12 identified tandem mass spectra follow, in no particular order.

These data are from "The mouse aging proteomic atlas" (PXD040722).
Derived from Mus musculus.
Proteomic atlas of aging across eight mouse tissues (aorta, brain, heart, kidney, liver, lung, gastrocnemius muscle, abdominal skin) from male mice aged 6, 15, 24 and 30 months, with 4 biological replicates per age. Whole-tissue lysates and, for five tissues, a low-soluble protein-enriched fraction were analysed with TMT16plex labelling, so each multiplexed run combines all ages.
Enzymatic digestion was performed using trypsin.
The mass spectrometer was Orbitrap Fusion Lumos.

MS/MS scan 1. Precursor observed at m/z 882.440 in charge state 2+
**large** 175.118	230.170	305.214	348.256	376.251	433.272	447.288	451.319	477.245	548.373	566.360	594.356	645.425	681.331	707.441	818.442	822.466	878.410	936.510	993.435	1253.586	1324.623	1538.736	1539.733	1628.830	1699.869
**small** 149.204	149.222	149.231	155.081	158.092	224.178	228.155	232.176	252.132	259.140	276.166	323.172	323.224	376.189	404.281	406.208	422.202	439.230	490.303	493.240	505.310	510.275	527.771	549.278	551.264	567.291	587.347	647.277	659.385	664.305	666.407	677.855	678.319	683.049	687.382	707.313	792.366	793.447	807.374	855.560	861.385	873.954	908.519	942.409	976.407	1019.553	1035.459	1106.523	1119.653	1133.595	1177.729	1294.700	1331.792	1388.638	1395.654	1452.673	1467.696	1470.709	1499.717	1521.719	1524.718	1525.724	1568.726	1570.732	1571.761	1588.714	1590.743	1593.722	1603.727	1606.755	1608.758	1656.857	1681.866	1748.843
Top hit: [TMTpro]-AAFIDNM[Oxidation]NQYTR, probability 0.99
Labelled peaks:
ion	m/z
y7-CH4SO	878.410
b1	376.251
b3	594.356
b5	822.466
cleaved tag	305.214
b2	447.288
y11-CH4SO	1324.623
y1	175.118
b4	707.441
y10-CH4SO	1253.586
b6	936.510
a3	566.360
y8-CH4SO	993.435
a1	348.256
y5	681.331
b10-H2O	1470.709
y7	942.409
y9-CH4SO	1106.523
y3-NH3	422.202
b8-CH4SO	1133.595
y2-NH3	259.140
y5-NH3	664.305
y4	567.291
a6	908.519
b7-CH4SO	1019.553
int(FID)	376.189
y4-H2O	549.278
y3	439.230
y2	276.166
y1-NH3	158.092

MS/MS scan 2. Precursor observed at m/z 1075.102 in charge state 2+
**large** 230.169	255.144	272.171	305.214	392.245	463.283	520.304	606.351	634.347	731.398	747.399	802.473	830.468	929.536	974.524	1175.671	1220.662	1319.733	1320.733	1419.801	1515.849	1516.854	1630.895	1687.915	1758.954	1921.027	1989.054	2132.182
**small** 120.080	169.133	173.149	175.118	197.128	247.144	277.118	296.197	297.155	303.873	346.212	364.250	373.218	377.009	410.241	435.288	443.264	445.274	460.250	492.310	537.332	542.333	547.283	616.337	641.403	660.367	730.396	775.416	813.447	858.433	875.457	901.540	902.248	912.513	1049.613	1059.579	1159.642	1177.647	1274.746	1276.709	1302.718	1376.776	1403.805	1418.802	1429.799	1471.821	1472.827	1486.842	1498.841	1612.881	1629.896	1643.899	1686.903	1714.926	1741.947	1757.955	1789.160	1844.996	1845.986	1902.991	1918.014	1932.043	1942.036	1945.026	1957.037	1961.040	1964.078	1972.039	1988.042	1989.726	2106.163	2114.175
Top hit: [TMTpro]-SAGNPVVFVVQSLSSTPR, probability 0.99
Labelled peaks:
ion	m/z
b4	634.347
b7	929.536
b6	830.468
b1	392.245
y14	1515.849
y11	1220.662
a4	606.351
b2	463.283
b3	520.304
b15-H2O	1758.954
y9	974.524
y12	1319.733
y2	272.171
y2-NH3	255.144
cleaved tag	305.214
b5	731.398
b9	1175.671
a6	802.473
y7	747.399
y5	547.283
y8	875.457
y3	373.218
a2	435.288
int(PVVFV)	542.333
y4	460.250
y6	660.367
y1	175.118
a1	364.250
int(PVVF)	443.264
int(PVV)	296.197
b10	1274.746
b6-NH3	813.447
y16	1686.903
int(PV)	197.128
b2-H2O	445.274
a7	901.540
y13	1418.802
int(PV-CO)	169.133
int(VVF)	346.212
int(PVVFVV)	641.403
b7-NH3	912.513
y8-NH3	858.433
int(VF)	247.144
b12-H2O	1471.821
b4-H2O	616.337
b8-NH3	1059.579
int(NPVV)	410.241
a3	492.310
imm F	120.080
y17	1757.955
y15	1629.896

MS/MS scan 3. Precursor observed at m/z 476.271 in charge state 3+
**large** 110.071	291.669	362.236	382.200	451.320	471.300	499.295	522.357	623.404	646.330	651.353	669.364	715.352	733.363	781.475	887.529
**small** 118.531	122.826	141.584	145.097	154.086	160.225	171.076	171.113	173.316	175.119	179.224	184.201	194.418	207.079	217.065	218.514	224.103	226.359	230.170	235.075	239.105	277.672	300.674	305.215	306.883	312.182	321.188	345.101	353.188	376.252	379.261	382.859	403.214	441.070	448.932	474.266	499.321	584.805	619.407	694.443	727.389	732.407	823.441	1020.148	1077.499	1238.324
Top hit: [TMTpro]-GHM[Oxidation]SATAK[TMTpro], probability 0.99
Labelled peaks:
ion	m/z
b2	499.295
a2	471.300
y3	623.404
y1	451.320
b1	362.236
y2	522.357
b3	646.330
b4-H2O	715.352
b4	733.363
imm H	110.071
b4-CH4SO	669.364
y5	781.475
cleaved tag	305.215
y4	694.443
int(M[Oxidation]S)	235.075
int(M[Oxidation]S-CO)	207.079
int(M[Oxidation]S-H2O)	217.065

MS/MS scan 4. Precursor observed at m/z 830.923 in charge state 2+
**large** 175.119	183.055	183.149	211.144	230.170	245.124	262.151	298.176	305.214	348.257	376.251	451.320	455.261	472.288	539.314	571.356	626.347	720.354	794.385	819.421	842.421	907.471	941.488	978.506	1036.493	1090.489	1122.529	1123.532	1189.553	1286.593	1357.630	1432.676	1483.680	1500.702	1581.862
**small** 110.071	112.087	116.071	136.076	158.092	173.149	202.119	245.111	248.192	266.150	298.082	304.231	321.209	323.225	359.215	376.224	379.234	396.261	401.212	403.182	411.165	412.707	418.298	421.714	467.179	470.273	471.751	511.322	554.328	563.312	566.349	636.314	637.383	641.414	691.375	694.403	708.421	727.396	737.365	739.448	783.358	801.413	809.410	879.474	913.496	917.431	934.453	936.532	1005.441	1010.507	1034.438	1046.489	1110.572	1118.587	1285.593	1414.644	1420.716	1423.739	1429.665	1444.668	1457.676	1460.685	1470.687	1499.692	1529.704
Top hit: [+304.2071]-AYSTDVC[+45.9877]VPISR, probability 0.90
Labelled peaks:
ion	m/z
y7	819.421
b1	376.251
b5	842.421
y4	472.288
y1	175.119
y4-NH3	455.261
cleaved tag	305.214
b2	539.314
int(PI-CO)	183.149
a1	348.257
b7	1090.489
b6	941.488
y2-NH3	245.124
b3	626.347
y10	1122.529
y5	571.356
int(PI)	211.144
y2	262.151
y6	720.354
b8	1189.553
int(PIS)	298.176
y11	1285.593
y8	934.453
y1-NH3	158.092
a2	511.322
imm R-NH3	112.087
y5-NH3	554.328
b4	727.396
y8-NH3	917.431
a6	913.496
y7-H2O^2+	401.212
int(STDV)	403.182
int(YSTD)	467.179
imm Y	136.076
y7-H2O	801.413

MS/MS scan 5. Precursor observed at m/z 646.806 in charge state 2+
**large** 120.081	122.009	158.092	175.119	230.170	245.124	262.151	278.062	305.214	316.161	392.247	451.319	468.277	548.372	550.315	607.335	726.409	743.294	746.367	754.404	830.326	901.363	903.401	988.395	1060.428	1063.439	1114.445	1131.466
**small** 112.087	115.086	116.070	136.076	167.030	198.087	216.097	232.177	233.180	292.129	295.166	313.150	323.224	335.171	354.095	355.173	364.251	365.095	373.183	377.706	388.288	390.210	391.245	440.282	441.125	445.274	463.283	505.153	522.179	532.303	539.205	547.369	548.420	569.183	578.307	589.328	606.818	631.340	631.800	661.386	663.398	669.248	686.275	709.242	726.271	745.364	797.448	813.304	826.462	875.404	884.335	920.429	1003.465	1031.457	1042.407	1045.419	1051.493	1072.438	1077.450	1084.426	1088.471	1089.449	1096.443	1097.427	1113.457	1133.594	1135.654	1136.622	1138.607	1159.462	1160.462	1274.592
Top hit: [+304.2071]-SASGFC[+45.9877]QSR, probability 0.90
Labelled peaks:
ion	m/z
b5	754.404
b4	607.335
y1	175.119
imm F	120.081
a5	726.409
b1	392.247
b6	903.401
cleaved tag	305.214
y8	901.363
y1-NH3	158.092
y7	830.326
y6	743.294
y2-NH3	245.124
y2	262.151
b3	550.315
b2	463.283
b7	1031.457
y3-NH3	373.183
imm R-NH3	112.087
y4-NH3	522.179
y4	539.205
y3	390.210
int(SGF)	292.129
a1	364.251
y5	686.275
a6	875.404
y7-NH3	813.304
int(C[+45.9877]QS)	365.095
b4-H2O	589.328
int(SGFC[+45.9877])	441.125
y5-NH3	669.248
y8-NH3	884.335
a7	1003.465
b2-H2O	445.274
int(ASG)	216.097
y6-NH3	726.271
int(ASG-H2O)	198.087
b3-H2O	532.303
int(GFC[+45.9877])	354.095

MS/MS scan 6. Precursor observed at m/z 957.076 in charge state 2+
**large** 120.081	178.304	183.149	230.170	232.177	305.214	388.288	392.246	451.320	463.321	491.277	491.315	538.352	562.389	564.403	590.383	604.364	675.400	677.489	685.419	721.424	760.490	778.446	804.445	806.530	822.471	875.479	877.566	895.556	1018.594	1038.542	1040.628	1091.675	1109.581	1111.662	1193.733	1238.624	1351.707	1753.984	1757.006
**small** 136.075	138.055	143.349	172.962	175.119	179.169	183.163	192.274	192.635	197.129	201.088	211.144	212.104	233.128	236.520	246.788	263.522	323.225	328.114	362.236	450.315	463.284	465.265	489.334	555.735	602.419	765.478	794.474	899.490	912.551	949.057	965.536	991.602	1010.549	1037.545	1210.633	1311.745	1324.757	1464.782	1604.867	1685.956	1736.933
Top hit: [TMTpro]-SVVMTPVPLFSK[TMTpro], probability 0.99
Labelled peaks:
ion	m/z
y1	451.320
y5	895.556
b3	590.383
b1	392.246
b2	491.315
b5	822.471
cleaved tag	305.214
b4	721.424
y3	685.419
y2	538.352
y7	1091.675
b7	1018.594
a2	463.321
int(PL-CO)	183.149
imm F	120.081
a3	562.389
a5	794.474
int(PL)	211.144
int(PV)	197.129

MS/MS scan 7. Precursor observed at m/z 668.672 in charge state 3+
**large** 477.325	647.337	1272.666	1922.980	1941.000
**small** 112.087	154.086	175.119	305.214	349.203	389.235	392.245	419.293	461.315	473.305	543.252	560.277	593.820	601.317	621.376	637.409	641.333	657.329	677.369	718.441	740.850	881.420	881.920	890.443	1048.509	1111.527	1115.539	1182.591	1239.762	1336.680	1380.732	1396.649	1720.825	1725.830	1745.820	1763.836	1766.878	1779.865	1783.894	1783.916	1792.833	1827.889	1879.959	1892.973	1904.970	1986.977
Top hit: [TMTpro]-RM[Oxidation]FGGSGTSSRPSSNR, probability 0.90
Labelled peaks:
ion	m/z
parent-CH4SO^3+	647.337
y5	560.277
y1	175.119
b1	461.315
y8	890.443
imm R-NH3	112.087
y14	1396.649
b11-CH4SO	1380.732
y5-NH3	543.252
cleaved tag	305.214
y10	1048.509

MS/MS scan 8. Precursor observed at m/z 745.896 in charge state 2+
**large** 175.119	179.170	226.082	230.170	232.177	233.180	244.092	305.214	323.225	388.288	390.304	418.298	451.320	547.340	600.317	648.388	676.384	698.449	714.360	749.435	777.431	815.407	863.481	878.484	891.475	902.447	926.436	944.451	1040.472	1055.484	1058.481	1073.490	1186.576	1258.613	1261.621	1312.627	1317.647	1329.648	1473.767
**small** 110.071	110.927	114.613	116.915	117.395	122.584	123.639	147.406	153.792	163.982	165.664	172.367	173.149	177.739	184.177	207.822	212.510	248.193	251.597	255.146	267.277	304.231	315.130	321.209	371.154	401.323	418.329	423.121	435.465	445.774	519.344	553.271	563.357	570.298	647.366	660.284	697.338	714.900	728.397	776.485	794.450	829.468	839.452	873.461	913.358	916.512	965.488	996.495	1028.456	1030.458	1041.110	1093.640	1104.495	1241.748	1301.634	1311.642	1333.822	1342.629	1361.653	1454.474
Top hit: [+304.2071]-IEETNC[+45.9877]K[+304.2071], probability 0.90
Labelled peaks:
ion	m/z
cleaved tag	305.214
b1	418.298
y1	451.320
b2	547.340
b3	676.384
a1	390.304
y6	1073.490
b5	891.475
y4	815.407
y3	714.360
y2	600.317
y5	944.451
b4	777.431
b6	1040.472
a3	648.388
y5-H2O	926.436
y6-H2O	1055.484
a5	863.481
a4	749.435
b5-H2O	873.461
a2	519.344
y3-NH3	697.338

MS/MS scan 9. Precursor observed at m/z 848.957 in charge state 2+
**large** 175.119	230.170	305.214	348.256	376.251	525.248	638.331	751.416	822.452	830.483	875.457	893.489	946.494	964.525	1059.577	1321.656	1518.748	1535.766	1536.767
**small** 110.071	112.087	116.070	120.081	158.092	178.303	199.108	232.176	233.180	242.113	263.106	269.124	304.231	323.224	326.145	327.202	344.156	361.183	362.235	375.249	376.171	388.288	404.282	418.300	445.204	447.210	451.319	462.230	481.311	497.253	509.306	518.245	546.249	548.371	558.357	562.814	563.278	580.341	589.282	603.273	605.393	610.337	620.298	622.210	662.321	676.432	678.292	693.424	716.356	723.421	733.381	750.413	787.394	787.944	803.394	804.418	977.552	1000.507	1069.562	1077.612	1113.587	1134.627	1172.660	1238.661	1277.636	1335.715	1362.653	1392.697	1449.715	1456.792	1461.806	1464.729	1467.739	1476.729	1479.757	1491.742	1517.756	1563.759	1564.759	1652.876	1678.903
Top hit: [+304.2071]-AC[+45.9877]LLAAALGTTGER, probability 0.90
Labelled peaks:
ion	m/z
b5	822.452
b4	751.416
b6	893.489
b1	376.251
y1	175.119
b3	638.331
y13	1321.656
b2	525.248
y10	946.494
b7	964.525
y11	1059.577
y9	875.457
cleaved tag	305.214
a1	348.256
y12	1172.660
a3	610.337
y8	804.418
y6	620.298
y7	733.381
y3	361.183
y4	462.230
y4-NH3	445.204
y3-NH3	344.156
y6-NH3	603.273
a2	497.253
b8	1077.612
a4	723.421
b9	1134.627
y7-NH3	716.356
y5	563.278
y1-NH3	158.092
y8-NH3	787.394
y5-NH3	546.249
int(LAAA)	327.202
int(C[+45.9877]LL)	376.171
imm R-NH3	112.087
int(C[+45.9877]LLA)	447.210

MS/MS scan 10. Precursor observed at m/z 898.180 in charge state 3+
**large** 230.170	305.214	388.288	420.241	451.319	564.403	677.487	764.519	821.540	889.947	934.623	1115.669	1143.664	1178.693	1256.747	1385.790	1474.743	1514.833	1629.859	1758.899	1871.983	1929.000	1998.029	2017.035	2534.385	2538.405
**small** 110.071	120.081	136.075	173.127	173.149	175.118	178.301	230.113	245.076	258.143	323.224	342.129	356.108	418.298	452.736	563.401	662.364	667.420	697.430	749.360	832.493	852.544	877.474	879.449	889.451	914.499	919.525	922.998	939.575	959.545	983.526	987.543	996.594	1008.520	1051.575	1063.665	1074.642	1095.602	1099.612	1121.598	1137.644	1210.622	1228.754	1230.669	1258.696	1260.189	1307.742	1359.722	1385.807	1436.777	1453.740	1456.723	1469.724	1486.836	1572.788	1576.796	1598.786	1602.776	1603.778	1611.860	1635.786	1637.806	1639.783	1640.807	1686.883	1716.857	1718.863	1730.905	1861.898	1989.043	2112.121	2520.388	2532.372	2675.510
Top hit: [TMTpro]-DK[TMTpro]SGFIEEDELGSILK[TMTpro], probability 0.99
Labelled peaks:
ion	m/z
y1	451.319
y2	564.403
y5	821.540
b9	1629.859
b10	1758.899
b1	420.241
b5	1143.664
b6	1256.747
cleaved tag	305.214
y3	677.487
a5	1115.669
b7	1385.790
y4	764.519
b13-H2O	1998.029
y6	934.623
b12	1929.000
b11	1871.983
b8	1514.833
y8	1178.693
a10	1730.905
y7	1063.665
a6	1228.754
int(ED)	245.076
b4	996.594
b9-H2O	1611.860
b2	852.544
a8	1486.836
b13^2+	1008.520
y10	1436.777
y9	1307.742
int(LGS)	258.143
b3	939.575
imm F	120.081
y13^2+	877.474
b15^2+	1121.598

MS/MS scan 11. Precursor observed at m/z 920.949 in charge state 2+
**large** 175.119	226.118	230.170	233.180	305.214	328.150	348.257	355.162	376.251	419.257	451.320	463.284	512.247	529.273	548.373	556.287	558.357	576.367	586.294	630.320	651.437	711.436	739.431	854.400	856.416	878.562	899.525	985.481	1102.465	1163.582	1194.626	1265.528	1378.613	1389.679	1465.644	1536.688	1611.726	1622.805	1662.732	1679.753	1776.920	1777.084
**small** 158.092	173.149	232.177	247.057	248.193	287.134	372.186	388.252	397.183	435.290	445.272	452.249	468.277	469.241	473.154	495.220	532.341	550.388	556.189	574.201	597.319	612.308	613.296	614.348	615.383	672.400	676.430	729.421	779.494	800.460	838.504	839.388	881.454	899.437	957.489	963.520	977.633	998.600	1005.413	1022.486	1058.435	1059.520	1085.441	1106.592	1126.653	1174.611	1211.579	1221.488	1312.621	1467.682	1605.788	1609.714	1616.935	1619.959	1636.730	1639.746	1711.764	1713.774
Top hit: [+304.2071]-ASLYPC[+45.9877]PETPQER, probability 0.90
Labelled peaks:
ion	m/z
y9	1102.465
b4	739.431
b3	576.367
y5	630.320
b2	463.284
b1	376.251
y1	175.119
y4-NH3	512.247
y4	529.273
y12	1465.644
y10	1265.528
cleaved tag	305.214
y7	856.416
a4	711.436
a3	548.373
a1	348.257
b3-H2O	558.357
y11	1378.613
b6	985.481
int(PQ)	226.118
int(PQE)	355.162
int(PET)	328.150
y9-NH3	1085.441
y5-NH3	613.296
y7-NH3	839.388
b8	1211.579
int(PC[+45.9877]PE)	473.154
b2-H2O	445.272
a6	957.489
a2	435.290
y8	1005.413
int(PC[+45.9877])	247.057
int(PC[+45.9877]PET)	574.201
y1-NH3	158.092
b9	1312.621
y5-H2O	612.308
y2-NH3	287.134

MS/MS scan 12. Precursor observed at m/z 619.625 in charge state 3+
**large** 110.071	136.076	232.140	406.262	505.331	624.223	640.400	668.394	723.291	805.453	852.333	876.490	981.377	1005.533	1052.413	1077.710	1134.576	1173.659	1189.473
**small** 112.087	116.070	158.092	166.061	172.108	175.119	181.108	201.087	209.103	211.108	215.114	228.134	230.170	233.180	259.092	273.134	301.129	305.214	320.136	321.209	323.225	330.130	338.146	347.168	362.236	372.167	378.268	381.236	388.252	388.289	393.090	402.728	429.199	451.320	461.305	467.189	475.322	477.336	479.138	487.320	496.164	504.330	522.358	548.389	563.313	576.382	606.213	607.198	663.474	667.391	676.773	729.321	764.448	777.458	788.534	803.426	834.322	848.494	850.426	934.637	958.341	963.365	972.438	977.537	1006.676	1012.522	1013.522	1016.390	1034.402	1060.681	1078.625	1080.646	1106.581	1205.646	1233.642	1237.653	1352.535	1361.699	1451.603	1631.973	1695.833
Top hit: [+304.2071]-TVYHAEEVQC[+45.9877]DGR, probability 0.90
Labelled peaks:
ion	m/z
b3	668.394
imm H	110.071
y9	1052.413
y2	232.140
b2	505.331
y8	981.377
b4	805.453
y7	852.333
y6	723.291
b1	406.262
imm Y	136.076
b6	1005.533
y10	1189.473
a3	640.400
b7	1134.576
b5	876.490
y5	624.223
y1	175.119
a4	777.458
int(HA)	209.103
y8-H2O	963.365
y1-NH3	158.092
a2	477.336
y4	496.164
y11	1352.535
b2-H2O	487.320
y5-NH3	607.198
cleaved tag	305.214
a7	1106.581
int(AEE)	330.130
y2-NH3	215.114
a6	977.537
int(AE)	201.087
y7-H2O	834.322
int(YH)	301.129
int(YH-CO)	273.134
b8	1233.642
y3	347.168
int(HA-CO)	181.108
y9-H2O	1034.402
int(VQ)	228.134
y12	1451.603
int(HAE-H2O)	320.136
y5-H2O	606.213
b9	1361.699
int(EE)	259.092
int(HAEE)	467.189
imm R-NH3	112.087
int(HAE)	338.146
int(YHA)	372.167
a5	848.494
int(AEEV)	429.199
y4-NH3	479.138
a1	378.268
y11^2+	676.773
a8	1205.646
int(QC[+45.9877]D)	393.090